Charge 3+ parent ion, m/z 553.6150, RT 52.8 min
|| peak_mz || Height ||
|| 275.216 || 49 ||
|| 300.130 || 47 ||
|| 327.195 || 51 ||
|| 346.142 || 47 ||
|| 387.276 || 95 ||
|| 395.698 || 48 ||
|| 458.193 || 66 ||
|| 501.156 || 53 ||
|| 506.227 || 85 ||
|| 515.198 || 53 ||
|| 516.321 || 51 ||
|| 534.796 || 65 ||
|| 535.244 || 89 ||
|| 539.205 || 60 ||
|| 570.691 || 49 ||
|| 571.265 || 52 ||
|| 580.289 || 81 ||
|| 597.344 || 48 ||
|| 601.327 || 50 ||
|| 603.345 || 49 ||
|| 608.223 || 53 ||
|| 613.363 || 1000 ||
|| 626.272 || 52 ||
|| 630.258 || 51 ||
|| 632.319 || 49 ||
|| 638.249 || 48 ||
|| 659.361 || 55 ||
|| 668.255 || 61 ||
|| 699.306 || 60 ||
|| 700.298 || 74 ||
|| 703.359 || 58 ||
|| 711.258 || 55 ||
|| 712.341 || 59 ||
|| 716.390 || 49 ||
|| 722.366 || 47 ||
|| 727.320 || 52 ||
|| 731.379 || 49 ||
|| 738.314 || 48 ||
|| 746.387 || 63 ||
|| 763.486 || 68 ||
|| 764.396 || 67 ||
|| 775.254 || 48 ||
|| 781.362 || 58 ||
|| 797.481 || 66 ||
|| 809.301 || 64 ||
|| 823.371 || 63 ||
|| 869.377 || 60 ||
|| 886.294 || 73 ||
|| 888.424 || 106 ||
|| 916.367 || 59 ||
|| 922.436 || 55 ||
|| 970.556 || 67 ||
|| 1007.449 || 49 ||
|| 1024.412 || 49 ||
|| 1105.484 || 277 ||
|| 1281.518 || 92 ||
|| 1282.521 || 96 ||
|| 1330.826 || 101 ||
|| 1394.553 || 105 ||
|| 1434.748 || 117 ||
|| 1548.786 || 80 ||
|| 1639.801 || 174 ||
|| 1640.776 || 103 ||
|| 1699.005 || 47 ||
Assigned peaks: 387.28 y3; 458.19 b4; 516.32 y4; 601.33 y10 2+; 613.36 y5; 797.48 y7; 916.37 b8-NH3
Proposed sequence: QAEEEKM[Oxidation]ALPELVR
Chance of being right: 90%
Other possibilities: n/a
Error: -6.8 ppm
Intensity explained: 26%
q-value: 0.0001
Protein's organism: Homo sapiens
Residues whose order the peaks leave open: Q1-E4, E5-M7, A8-L9, L12-R14

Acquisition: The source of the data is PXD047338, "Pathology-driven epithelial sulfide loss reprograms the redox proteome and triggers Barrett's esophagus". The biological material was derived from Homo sapiens. The proteins had been digested by trypsin. MS used: timsTOF Pro 2.